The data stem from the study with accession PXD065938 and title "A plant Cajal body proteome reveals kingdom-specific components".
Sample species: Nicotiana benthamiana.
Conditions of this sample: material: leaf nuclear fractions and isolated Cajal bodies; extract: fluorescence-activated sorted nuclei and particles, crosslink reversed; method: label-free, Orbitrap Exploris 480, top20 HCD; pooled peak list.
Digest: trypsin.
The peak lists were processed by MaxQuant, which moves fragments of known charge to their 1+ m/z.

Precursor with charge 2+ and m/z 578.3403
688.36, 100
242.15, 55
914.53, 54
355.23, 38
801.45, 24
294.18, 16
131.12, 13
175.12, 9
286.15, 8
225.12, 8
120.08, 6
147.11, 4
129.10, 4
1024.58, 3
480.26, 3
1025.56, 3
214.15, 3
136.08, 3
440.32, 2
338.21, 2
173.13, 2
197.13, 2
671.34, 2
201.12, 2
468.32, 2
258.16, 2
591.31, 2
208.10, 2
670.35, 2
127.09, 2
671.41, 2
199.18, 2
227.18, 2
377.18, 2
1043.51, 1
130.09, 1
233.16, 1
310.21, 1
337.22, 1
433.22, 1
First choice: LQLLPTISDR (99%)
Modifications: none | Formula: C51H90N14O16 | Share of listed intensity explained: 82% | Order taken from the database: L1-Q2, T6-I7, S8-D9
Fragment annotation: 173.13 internal IS-CO, 175.12 y(1), 199.18 internal LL-CO, 201.12 internal IS, 214.15 a(2), 225.12 b(2)-NH3, 227.18 internal LL, 242.15 b(2), 337.22 b(3)-H2O, 338.21 b(3)-NH3, 355.23 b(3), 377.18 y(3), 440.32 a(4), 468.32 b(4), 591.31 y(5), 670.35 y(6)-H2O, 671.34 y(6)-NH3, 688.36 y(6), 801.45 y(7), 914.53 y(8), 1024.58 y(9)-H2O, 1025.56 y(9)-NH3